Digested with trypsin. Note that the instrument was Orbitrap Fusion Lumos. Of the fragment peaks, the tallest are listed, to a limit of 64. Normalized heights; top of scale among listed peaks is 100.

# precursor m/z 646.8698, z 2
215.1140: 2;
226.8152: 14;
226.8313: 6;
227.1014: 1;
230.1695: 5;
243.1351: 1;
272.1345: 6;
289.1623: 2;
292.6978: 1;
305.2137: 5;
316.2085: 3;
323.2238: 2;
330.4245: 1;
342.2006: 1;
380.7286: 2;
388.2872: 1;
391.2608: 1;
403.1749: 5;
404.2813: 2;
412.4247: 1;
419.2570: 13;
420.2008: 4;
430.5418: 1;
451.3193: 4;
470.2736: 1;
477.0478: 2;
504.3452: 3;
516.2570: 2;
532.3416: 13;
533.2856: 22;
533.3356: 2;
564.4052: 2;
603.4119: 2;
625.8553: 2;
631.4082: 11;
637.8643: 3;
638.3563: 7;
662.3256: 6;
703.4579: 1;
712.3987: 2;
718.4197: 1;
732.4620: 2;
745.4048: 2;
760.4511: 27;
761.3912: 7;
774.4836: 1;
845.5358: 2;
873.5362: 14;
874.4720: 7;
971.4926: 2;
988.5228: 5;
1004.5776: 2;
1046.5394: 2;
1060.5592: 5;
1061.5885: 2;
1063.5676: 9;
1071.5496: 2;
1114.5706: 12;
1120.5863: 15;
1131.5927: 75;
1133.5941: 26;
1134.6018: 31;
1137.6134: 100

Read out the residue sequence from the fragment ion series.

The uncharged mass of the precursor at m/z 646.8698 (2+) is 1291.725 Da.

From the C-terminus, the y series, with water plus one proton (19.018) as its origin:
y? 289.1623: +270.1445 = tentatively N + R, order unknown
y? 420.2008: +131.0385 = M
y? 533.2856: +113.0848 = L/I
y? 662.3256: +129.0400 = E
y? 761.3912: +99.0656 = V
y? 874.4720: +113.0808 = L/I
Gap between the last y ion and the whole peptide (MH+): 418.26 = N with the terminal +304.21

b ladder, starting at 1.007 for a proton, read from the N-terminus:
b1 419.2570: +418.2497 = N with the terminal +304.21
b2 532.3416: +113.0846 = L/I
b3 631.4082: +99.0666 = V
b4 760.4511: +129.0429 = E
b5 873.5362: +113.0851 = L/I
b6 1004.5776: +131.0414 = M
b7 1061.5885: +57.0109 = G
MH+ less water exceeds the last b ion by 213.13, corresponding to tentatively G + R, order unknown

From these steps alone: (tmtpro)-NLVELMG(213.13 Da). Any L could be I.

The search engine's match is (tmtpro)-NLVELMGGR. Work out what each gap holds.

213.13 = GR (calculated 213.123)
Total: 1291.724 Da calculated, 1291.725 Da from the precursor.

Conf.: 0.99
Interpreted peaks: y2-NH3 at 215.1140, y3-NH3 at 272.1345, y3 at 289.1623, whole tag at 305.2137, internal LVE at 342.2006, a1 at 391.2608, y4-NH3 at 403.1749, b1 at 419.2570, y4 at 420.2008, a2 at 504.3452, y5-NH3 at 516.2570, b2 at 532.3416, y5 at 533.2856, a3 at 603.4119, b3 at 631.4082, prec-H2O 2+ at 637.8643, prec-NH3 2+ at 638.3563, y6 at 662.3256, b4 at 760.4511, y7 at 761.3912, a5 at 845.5358, b5 at 873.5362, y8 at 874.4720, b6 at 1004.5776, b7 at 1061.5885